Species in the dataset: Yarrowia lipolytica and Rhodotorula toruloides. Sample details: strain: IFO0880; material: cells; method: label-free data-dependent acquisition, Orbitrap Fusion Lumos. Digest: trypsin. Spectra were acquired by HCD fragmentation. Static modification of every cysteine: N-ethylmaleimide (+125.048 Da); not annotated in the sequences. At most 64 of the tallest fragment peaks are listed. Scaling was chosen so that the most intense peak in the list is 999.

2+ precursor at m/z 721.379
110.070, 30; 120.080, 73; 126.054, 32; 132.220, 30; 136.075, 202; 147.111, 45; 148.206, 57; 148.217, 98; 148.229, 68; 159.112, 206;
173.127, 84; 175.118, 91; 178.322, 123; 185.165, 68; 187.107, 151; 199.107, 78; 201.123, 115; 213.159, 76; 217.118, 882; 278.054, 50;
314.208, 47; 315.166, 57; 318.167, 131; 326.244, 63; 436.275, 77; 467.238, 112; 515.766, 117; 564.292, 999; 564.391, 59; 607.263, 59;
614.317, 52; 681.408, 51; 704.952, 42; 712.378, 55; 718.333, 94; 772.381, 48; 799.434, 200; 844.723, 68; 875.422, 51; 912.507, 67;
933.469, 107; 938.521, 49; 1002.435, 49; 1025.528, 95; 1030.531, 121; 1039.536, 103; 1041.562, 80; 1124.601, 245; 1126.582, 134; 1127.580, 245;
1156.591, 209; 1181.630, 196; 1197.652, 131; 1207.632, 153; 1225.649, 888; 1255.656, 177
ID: SVVDEIRPEVTPT (99%)
Mods: none; Molecular formula: C62H104N16O23; Intensity explained: 48%; Bonds covered: 8 of 12; Neutral mass: 1440.743 Da
Assignments:
110.070, 30 "none"; 120.080, 73 "none"; 126.054, 32 "none"; 132.220, 30 "none"; 136.075, 202 "none"; 147.111, 45 "none"; 148.206, 57 "none"; 148.217, 98 "none"; 148.229, 68 "none"; 159.112, 206 "a(2)+";
173.127, 84 "none"; 175.118, 91 "none"; 178.322, 123 "none"; 185.165, 68 "none"; 187.107, 151 "b(2)+"; 199.107, 78 "y(2)-H2O+"; 201.123, 115 "int VT"; 213.159, 76 "none"; 217.118, 882 "y(2)+"; 278.054, 50 "none";
314.208, 47 "none"; 315.166, 57 "none"; 318.167, 131 "y(3)+"; 326.244, 63 "none"; 436.275, 77 "none"; 467.238, 112 "none"; 515.766, 117 "none"; 564.292, 999 "none"; 564.391, 59 "none"; 607.263, 59 "none";
614.317, 52 "none"; 681.408, 51 "none"; 704.952, 42 "none"; 712.378, 55 "precursor-H2O++"; 718.333, 94 "none"; 772.381, 48 "none"; 799.434, 200 "b(7)+"; 844.723, 68 "none"; 875.422, 51 "none"; 912.507, 67 "y(8)+";
933.469, 107 "none"; 938.521, 49 "none"; 1002.435, 49 "none"; 1025.528, 95 "b(9)+"; 1030.531, 121 "none"; 1039.536, 103 "none"; 1041.562, 80 "y(9)+"; 1124.601, 245 "b(10)+"; 1126.582, 134 "none"; 1127.580, 245 "none";
1156.591, 209 "y(10)+"; 1181.630, 196 "none"; 1197.652, 131 "a(11)+"; 1207.632, 153 "b(11)-H2O+"; 1225.649, 888 "b(11)+"; 1255.656, 177 "y(11)+"